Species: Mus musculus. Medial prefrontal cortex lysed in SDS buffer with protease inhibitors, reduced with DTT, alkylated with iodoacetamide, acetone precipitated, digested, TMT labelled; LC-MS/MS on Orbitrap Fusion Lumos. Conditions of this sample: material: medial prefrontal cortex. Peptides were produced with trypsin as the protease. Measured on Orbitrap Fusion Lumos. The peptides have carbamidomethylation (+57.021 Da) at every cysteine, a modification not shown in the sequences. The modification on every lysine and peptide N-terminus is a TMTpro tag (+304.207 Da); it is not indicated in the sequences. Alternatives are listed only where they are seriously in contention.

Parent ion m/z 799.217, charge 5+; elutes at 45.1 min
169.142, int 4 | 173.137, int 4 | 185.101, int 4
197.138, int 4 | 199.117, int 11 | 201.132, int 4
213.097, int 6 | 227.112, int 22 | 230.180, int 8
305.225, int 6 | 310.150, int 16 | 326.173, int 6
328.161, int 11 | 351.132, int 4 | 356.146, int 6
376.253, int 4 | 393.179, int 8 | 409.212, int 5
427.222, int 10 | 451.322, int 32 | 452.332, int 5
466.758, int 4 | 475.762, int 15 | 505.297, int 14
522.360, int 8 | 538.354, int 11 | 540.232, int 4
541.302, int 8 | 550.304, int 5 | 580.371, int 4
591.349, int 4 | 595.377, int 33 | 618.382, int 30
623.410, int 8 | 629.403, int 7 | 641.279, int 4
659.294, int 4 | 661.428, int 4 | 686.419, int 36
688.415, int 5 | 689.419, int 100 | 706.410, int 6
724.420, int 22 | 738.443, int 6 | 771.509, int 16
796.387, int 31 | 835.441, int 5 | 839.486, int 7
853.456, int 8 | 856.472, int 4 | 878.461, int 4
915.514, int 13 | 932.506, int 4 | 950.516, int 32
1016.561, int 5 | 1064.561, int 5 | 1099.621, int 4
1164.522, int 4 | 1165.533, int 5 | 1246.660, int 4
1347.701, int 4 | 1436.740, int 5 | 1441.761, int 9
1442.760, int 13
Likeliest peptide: AELAPETTETPVETPETVQATDLSLNPEEGSK (90%)
Mods: only the fixed ones
Intensity explained: 54%
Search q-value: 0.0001
Protein match: Proline-rich transmembrane protein 2 (Prrt2, E9PUL5)
Order taken from the database: P5-E6, T8-E9, P11-L25
Assignments: y1 = 451.32, y2 = 538.35, y3 = 595.38, y4 = 724.42, y5 = 853.46, y6 = 950.52, y6 2+ = 475.76, y7 = 1064.56, b1 = 376.25, b2 = 505.30, b3 = 618.38, b4 = 689.42, b6 = 915.51, b7 = 1016.56, b9 = 1246.66, b10 = 1347.70, y4-H2O = 706.41, y6-H2O = 932.51, y6-H2O 2+ = 466.76, a4 = 661.43, internal PVE = 326.17, internal PEE = 356.15, internal ETPV = 427.22, internal PETTET = 659.29